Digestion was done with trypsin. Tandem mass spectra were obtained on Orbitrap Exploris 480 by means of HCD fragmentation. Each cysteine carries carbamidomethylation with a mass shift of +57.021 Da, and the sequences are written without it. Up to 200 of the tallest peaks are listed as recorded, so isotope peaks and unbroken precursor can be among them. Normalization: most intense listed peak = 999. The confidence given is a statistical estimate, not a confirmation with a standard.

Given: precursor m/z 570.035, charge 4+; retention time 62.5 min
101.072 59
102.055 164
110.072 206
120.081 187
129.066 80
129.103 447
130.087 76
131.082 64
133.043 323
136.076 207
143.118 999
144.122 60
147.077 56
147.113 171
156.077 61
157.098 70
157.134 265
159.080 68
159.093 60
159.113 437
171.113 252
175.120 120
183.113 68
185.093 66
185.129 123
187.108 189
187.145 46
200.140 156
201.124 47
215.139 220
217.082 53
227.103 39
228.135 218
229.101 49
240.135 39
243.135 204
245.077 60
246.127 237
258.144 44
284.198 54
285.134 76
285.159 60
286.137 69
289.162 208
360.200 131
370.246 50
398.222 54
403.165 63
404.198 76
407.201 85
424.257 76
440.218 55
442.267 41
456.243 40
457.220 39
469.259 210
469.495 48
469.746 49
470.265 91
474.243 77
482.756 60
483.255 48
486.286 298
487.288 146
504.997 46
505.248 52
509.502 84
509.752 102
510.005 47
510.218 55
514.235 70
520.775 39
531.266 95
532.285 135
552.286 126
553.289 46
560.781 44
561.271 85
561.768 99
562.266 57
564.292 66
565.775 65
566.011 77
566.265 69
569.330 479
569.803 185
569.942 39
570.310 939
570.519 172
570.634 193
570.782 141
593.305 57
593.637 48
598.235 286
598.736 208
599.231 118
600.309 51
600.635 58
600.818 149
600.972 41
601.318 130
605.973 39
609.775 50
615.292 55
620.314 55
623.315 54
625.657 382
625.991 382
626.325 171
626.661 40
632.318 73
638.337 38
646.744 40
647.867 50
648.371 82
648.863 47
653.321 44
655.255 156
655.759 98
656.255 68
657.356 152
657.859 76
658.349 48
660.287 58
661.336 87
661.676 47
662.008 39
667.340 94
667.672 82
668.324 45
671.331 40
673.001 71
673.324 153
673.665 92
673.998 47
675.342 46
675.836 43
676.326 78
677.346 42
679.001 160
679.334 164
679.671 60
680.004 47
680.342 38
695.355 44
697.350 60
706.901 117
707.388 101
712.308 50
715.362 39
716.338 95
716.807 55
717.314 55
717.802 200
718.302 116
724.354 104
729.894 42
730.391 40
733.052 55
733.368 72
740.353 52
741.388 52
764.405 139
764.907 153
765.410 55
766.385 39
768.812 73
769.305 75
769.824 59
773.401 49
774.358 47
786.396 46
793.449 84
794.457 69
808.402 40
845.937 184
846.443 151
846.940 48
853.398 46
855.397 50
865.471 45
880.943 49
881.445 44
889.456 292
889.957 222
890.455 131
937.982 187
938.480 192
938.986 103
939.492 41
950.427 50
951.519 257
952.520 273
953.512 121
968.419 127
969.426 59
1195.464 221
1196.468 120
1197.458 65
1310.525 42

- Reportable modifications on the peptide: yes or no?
  Modifications to report: none.

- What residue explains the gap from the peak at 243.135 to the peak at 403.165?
  A residue mass of 160.031, that of cysteine (C) with carbamidomethylation, matches the observed gap of 160.030.

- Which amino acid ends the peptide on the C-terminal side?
  Arginine, i.e. R.

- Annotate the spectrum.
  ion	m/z
y1 +R	175.120
y8²⁺	482.756
y9²⁺ +V	532.285
y10²⁺ +H	600.818
y11²⁺ +I	657.356
y12²⁺ +V	706.901
y13²⁺ +D	764.405
y14²⁺ +Y	845.937
y14³⁺	564.292
y15²⁺ +S	889.456
y15³⁺	593.305
y16²⁺ +P	937.982
y16³⁺	625.657
y16⁴⁺	469.495
y17³⁺ +C	679.001
y17⁴⁺	509.502
b2 +IE	243.135
b3 +C	403.165
y5-NH3²⁺	360.200
y8-NH3²⁺	474.243
y15-NH3²⁺	880.943
a2	215.139
precursor-NH3⁴⁺	565.775
internal PSYDVI	675.342
Imm-E	102.055
Imm-H	110.072
Imm-C(cam)	133.043
Imm-Y	136.076
y16⁴⁺+i	469.746
y8²⁺+i	483.255
y17⁴⁺+i	509.752
y17⁴⁺+2i	510.005
y15³⁺+i	593.637
y10²⁺+i	601.318
y16³⁺+i	625.991
y16³⁺+2i	626.325
y16³⁺+3i	626.661
y11²⁺+i	657.859
y17³⁺+i	679.334
y17³⁺+2i	679.671
y17³⁺+3i	680.004
y13²⁺+i	764.907
y13²⁺+2i	765.410
y14²⁺+i	846.443
y14²⁺+2i	846.940
y15-NH3²⁺+i	881.445
y15²⁺+i	889.957
y15²⁺+2i	890.455
y16²⁺+i	938.480
y16²⁺+2i	938.986
y16²⁺+3i	939.492

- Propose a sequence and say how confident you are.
  1) IECPSYDVIHVGNGYEIRR (prob. 99%)